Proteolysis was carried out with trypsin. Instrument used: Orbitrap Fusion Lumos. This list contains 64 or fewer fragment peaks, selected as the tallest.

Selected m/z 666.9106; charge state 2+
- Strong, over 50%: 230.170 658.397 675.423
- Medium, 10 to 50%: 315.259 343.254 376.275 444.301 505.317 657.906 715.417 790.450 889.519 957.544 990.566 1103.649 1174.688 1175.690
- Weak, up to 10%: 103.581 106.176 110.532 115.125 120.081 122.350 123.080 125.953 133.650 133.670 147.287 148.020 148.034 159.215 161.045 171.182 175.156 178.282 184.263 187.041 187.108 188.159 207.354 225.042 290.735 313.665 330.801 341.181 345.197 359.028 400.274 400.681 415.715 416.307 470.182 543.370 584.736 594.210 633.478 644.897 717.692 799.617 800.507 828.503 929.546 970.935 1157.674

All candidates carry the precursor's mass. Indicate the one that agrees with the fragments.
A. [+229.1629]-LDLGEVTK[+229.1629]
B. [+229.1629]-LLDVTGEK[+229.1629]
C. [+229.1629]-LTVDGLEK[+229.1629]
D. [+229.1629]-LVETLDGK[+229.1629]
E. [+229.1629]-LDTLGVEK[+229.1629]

Answer: C ([+229.1629]-LTVDGLEK[+229.1629]).

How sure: near certain
Fragment matches: 376.275: y(1) +K[+229.1629] | 505.317: y(2) +E | 675.423: y(4) +GL | 790.450: y(5) +D | 889.519: y(6) +V | 990.566: y(7) +T | 343.254: b(1) +[+229.1629]-L | 444.301: b(2) +T | 543.370: b(3) +V | 658.397: b(4) +D | 715.417: b(5) +G | 828.503: b(6) +L | 957.544: b(7) +E | 315.259: a(1) | 416.307: a(2) | 800.507: a(6) | 929.546: a(7) | 657.906: precursor-H2O 2+ | 230.170: whole tag